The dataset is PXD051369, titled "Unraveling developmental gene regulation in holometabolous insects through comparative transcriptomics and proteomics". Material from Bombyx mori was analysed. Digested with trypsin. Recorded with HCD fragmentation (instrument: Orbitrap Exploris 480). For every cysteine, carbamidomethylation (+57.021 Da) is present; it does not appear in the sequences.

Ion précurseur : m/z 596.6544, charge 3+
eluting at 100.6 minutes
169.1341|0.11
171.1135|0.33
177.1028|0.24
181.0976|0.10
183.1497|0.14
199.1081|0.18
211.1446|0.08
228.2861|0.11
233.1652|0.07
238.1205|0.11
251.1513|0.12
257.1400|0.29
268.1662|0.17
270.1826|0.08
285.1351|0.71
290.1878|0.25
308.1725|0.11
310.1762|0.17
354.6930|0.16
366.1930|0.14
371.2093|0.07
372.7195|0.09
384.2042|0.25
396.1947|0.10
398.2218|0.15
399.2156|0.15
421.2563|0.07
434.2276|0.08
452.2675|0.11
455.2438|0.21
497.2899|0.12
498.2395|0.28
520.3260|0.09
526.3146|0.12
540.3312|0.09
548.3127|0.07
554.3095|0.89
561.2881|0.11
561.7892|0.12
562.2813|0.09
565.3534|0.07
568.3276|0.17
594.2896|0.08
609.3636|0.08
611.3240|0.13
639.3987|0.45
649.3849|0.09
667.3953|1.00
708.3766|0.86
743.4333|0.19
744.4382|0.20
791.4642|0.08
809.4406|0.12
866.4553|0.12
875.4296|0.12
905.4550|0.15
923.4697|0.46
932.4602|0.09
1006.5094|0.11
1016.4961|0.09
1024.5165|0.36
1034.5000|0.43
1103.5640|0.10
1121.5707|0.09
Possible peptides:
1. HFVLGLPTGGTPLGMYK	very strong, 99%
Calculated mass: 1786.9440 Da; Precursor mass error: -1.5 ppm; Explained intensity: 66%; Backbone bonds with an ion: 11 of 16; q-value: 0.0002; Protein's organism: Bombyx mori; Observed mass: 1786.941 Da; Order not fixed by the main ion series: H1-F2, G9-T11, G14-M15, Y16-K17
Peak annotations: LG internal at 171.1135, PT-H2O internal at 181.0976, LP-CO internal at 183.1497, PT internal at 199.1081, LP internal at 211.1446, a2 at 257.1400, GLP internal at 268.1662, VLG internal at 270.1826, b2 at 285.1351, y2 at 310.1762, y6(2+) at 354.6930, b3-H2O at 366.1930, b3 at 384.2042, b4 at 497.2899, y4 at 498.2395, a5 at 526.3146, b5 at 554.3095, y11(2+) at 561.2881, y11(2+) 13C at 561.7892, y5 at 611.3240, a6 at 639.3987, b6-H2O at 649.3849, b6 at 667.3953, y6 at 708.3766, y9-H2O at 905.4550, y9 at 923.4697, y10-H2O at 1006.5094, y10 at 1024.5165, y11-H2O at 1103.5640, y11 at 1121.5707